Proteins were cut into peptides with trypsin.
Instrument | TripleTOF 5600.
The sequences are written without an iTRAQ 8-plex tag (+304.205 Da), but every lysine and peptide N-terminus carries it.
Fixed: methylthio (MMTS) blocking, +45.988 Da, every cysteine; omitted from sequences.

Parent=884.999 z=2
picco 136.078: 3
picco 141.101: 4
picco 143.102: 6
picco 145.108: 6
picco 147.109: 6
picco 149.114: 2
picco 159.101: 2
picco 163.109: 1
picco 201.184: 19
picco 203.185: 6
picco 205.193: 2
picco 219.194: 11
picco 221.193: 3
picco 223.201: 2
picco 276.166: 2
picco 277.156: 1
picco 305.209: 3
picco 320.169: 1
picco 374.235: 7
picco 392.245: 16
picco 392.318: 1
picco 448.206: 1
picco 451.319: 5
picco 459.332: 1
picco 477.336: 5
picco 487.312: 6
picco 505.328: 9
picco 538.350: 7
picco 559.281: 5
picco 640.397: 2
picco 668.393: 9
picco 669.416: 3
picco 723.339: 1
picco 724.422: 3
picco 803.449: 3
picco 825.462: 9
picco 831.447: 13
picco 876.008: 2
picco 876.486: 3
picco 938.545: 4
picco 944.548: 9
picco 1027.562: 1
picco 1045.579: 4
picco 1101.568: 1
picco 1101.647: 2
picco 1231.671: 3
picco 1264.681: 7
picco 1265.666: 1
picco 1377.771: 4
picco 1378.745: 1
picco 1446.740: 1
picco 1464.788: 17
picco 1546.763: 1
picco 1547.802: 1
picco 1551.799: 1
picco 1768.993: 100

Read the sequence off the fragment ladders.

Precursor at m/z 884.999 and 2+, hence neutral mass 1767.983 Da.

Stepping through the y ions from the C-terminus, beginning from water plus a proton (19.018):
y1 451.319: +432.301 = K(+304.21)
y2 538.350: +87.031 = S
y? 724.422: +186.072 = a gap consistent with W, or A + D, or E + G
y? 825.462: +101.040 = T
y? 938.545: +113.083 = L/I
y? 1264.681: +326.136 = maybe Y + Y
y? 1377.771: +113.090 = L/I
MH+ minus the last y ion: 391.22 = S with the terminal +304.21

In the b series, reading runs from the N-terminus and begins at a proton (1.007):
b1 392.245: +391.238 = S with the terminal +304.21
b2 505.328: +113.083 = L/I
b3 668.393: +163.065 = Y
b4 831.447: +163.054 = Y
b5 944.548: +113.101 = L/I
b6 1045.579: +101.031 = T

Together the steps give SLYYLT[186.072 Da]SK, with each open stretch written as its mass. L = Leu or Ile.

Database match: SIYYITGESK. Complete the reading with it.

GE weighs 186.064, for the gap of 186.072.
Whole peptide: calculated 1767.987 Da, measured 1767.983.

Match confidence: 99%
Peak assignments: Imm-Y (136.08); b1+ (392.25); y1+ (451.32); a2+ (477.34); b2-H2O+ (487.31); b2+ (505.33); y2+ (538.35); a3+ (640.40); b3+ (668.39); y4+ (724.42); y5+ (825.46); b4+ (831.45); p-H2O++ (876.01); p-NH3++ (876.49); y6+ (938.55); b5+ (944.55); b6-H2O+ (1027.56); b6+ (1045.58); b8+ (1231.67); y8+ (1264.68); y9+ (1377.77); p+ (1768.99)